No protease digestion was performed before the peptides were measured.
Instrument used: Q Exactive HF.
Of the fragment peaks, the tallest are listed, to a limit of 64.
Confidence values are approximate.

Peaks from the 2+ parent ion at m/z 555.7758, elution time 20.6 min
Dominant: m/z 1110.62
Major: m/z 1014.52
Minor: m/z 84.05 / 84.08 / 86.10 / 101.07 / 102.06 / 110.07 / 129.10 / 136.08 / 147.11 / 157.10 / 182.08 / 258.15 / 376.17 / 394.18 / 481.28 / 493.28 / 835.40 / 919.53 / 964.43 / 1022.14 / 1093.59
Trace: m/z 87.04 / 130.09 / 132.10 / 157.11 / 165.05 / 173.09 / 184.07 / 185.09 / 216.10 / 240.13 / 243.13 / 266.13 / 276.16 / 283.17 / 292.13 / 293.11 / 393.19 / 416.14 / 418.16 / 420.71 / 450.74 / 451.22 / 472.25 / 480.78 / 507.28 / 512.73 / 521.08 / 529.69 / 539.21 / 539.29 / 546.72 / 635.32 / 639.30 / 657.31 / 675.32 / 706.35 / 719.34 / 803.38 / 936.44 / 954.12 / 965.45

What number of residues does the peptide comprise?
9 residues in total.

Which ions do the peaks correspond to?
{"147.11": "y1", "276.16": "y2", "639.30": "y5", "472.25": "b4", "635.32": "b5", "706.35": "b6", "835.40": "b7", "964.43": "b8", "129.10": "y1-H2O", "130.09": "y1-NH3", "258.15": "y2-H2O", "936.44": "y8-H2O", "84.05": "imm E-H2O", "84.08": "imm K-NH3", "102.06": "imm E", "136.08": "imm Y"}

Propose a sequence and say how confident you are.
RVTDYAEEK
Chance of being right: 99%
Lower-ranked matches: nothing close
Another precursor seems to contribute: HQQPPSQQY, 2+, precursor 556.76. Ions: y1 182.08, b2 266.13, b3 394.18, b6 675.32, y6 719.34, b7 803.38